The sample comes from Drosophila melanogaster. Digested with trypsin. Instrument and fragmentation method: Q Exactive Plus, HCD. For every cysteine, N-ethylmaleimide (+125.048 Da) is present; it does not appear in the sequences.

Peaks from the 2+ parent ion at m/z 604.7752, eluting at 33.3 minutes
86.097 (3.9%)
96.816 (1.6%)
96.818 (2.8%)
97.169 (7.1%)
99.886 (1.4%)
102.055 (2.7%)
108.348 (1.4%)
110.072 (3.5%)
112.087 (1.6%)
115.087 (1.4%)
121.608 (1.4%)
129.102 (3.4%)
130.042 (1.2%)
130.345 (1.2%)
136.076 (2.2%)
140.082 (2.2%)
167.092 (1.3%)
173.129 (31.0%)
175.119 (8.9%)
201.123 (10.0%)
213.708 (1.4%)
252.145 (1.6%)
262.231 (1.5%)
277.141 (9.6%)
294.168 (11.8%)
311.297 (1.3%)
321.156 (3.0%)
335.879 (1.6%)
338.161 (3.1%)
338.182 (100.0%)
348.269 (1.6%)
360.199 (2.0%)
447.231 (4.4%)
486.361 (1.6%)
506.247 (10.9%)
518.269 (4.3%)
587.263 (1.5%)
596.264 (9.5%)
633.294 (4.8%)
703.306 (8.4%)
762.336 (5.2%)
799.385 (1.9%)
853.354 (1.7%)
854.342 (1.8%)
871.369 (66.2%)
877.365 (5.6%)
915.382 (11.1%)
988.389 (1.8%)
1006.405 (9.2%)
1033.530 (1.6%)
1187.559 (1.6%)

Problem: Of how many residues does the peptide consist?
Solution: Length: 9 residues.

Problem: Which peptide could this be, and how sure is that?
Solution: HRPDYSDYR, 95%

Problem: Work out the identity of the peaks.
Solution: 110.072 = imm H, 112.087 = imm R-NH3, 136.076 = imm Y, 175.119 = y1, 277.141 = b2-NH3, 294.168 = b2, 321.156 = y2-NH3, 338.182 = y2, 506.247 = b4, 596.264 = precursor-NH3^2+, 703.306 = y5, 853.354 = b7-H2O, 854.342 = b7-NH3, 871.369 = b7, 915.382 = y7

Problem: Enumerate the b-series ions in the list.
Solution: b2, b4 and b7.

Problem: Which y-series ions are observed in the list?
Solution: y1, y2, y5 and y7.

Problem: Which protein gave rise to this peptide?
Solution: Serrate RNA effector molecule homolog (Ars2, Q9V9K7), residues 63 to 71.